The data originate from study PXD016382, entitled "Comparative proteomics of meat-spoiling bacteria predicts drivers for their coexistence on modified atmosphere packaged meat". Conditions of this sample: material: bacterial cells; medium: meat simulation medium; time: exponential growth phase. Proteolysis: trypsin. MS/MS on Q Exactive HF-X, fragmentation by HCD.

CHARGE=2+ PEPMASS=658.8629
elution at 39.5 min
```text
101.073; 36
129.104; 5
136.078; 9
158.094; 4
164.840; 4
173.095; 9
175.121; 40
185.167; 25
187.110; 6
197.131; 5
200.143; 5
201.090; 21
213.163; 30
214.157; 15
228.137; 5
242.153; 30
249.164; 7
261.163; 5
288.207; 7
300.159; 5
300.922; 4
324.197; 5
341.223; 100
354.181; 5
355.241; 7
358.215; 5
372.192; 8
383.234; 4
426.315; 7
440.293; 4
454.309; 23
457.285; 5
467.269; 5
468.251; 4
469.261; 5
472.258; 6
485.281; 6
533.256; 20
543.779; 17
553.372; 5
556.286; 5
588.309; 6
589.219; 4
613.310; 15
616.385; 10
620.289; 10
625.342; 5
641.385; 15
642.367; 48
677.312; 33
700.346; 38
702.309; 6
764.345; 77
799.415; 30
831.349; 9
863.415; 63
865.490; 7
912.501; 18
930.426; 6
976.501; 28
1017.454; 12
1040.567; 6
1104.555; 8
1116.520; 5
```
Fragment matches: y1+ +R at 175.121, y4+ +PNM[Oxidation] at 533.256, y5+ +S at 620.289, y6+ +G at 677.312, y7+ +S at 764.345, y8+ +V at 863.415, y9+ +I at 976.501, y10+ +Q at 1104.555, b2+ +VL at 213.163, b3+ +Q at 341.223, b4+ +I at 454.309, b5+ +V at 553.372, y1-NH3+ at 158.094, y4-CH4SO+ at 469.261, y6-CH4SO+ at 613.310, y7-CH4SO+ at 700.346, y8-CH4SO+ at 799.415, y9-CH4SO+ at 912.501, y10-CH4SO+ at 1040.567, y10-H2O++ at 543.779, b3-NH3+ at 324.197, a2+ at 185.167, a4+ at 426.315, int(VS) at 187.110, int(LQ-CO) at 214.157, int(LQ) at 242.153, int(LQI) at 355.241, imm Q at 101.073
Rank 1: VLQIVSGSPNM[Oxidation]R [99%]
Modifications: oxidation on M11
Theoretical neutral mass: 1315.6918 Da
Precursor error: +14.7 ppm
Share of listed intensity explained: 71%
Bonds covered: 8 of 11
Precursor neutral mass: 1315.711 Da